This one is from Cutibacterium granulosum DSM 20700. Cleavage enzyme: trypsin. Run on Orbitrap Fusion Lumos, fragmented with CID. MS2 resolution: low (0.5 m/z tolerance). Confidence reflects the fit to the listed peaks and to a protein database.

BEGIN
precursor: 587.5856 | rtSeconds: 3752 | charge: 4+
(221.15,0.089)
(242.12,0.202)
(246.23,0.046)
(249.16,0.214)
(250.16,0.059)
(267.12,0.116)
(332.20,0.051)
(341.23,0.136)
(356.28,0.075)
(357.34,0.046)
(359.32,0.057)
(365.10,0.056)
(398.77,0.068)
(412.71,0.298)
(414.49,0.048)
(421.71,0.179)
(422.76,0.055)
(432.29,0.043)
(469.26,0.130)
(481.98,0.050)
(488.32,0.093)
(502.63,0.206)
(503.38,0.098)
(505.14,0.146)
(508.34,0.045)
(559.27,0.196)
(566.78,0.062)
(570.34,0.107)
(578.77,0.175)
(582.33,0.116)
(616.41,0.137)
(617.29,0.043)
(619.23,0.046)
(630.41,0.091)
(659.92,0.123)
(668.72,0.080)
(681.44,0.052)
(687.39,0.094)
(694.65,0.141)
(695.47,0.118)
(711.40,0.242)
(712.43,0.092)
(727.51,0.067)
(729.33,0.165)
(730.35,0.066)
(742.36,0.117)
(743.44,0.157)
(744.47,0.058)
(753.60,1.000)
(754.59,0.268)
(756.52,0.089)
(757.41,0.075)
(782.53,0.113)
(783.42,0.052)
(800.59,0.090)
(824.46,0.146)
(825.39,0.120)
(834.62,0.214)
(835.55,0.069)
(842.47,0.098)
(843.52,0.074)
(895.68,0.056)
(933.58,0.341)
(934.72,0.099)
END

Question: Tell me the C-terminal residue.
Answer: Lysine (K).

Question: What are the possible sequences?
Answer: EHPVEHIPTVTLVLTVLHAGGK, 0.99

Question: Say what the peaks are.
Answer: 249.16 -> b2-H2O; 267.12 -> b2; 332.20 -> y4; 341.23 -> y7^2; 421.71 -> b7^2; 469.26 -> y5; 570.34 -> b10^2; 582.33 -> y6; 681.44 -> y7; 694.65 -> y20^3; 711.40 -> b6-H2O; 712.43 -> b6-H2O 13C; 729.33 -> b6; 730.35 -> b6 13C; 753.60 -> y15^2; 782.53 -> y8; 824.46 -> b7-H2O; 842.47 -> b7; 895.68 -> y9

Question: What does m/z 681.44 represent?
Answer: At m/z 681.44 the ion is y7, which denotes the last 7 residues (VLHAGGK), charge 1+.

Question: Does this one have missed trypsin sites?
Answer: No, none.

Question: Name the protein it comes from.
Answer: DNA gyrase subunit B (gyrB, A0A9X5R029), residues 119 to 140.